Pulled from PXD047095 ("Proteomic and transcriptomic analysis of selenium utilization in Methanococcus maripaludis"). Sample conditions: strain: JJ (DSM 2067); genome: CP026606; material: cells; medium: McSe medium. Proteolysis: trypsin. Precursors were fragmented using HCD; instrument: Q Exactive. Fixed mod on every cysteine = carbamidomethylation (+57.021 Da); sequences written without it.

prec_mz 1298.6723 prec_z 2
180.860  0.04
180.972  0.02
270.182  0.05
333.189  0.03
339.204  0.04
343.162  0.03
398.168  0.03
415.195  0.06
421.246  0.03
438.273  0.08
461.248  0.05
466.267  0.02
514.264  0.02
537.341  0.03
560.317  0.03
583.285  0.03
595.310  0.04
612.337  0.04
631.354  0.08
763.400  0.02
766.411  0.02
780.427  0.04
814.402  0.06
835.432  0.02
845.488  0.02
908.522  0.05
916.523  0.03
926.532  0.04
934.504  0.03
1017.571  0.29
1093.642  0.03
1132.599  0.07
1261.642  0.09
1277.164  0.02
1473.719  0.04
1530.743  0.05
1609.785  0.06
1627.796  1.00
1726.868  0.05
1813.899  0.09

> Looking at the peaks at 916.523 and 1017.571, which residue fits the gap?
The residue matching the gap of 101.048 is threonine (T), residue mass 101.048.

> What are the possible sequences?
{"GLVVNEK(carb)SVPGPDEDTATIAVQSAR": "90%"}

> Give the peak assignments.
- b3, 270.182
- y3, 333.189
- internal VNE, 343.162
- internal NEK(carb), 415.195
- y4, 461.248
- b5-NH3, 466.267
- internal VNEK(carb), 514.264
- y5, 560.317
- b6-NH3, 595.310
- b6, 612.337
- y6, 631.354
- b7-NH3, 766.411
- y16++, 814.402
- y8, 845.488
- y9, 916.523
- y10, 1017.571
- y11, 1132.599
- y12, 1261.642
- y14, 1473.719
- y15, 1530.743
- y16-H2O, 1609.785
- y16, 1627.796
- y17, 1726.868
- y18, 1813.899

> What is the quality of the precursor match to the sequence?
The expected m/z is 1298.6643, making the error +6.2 ppm.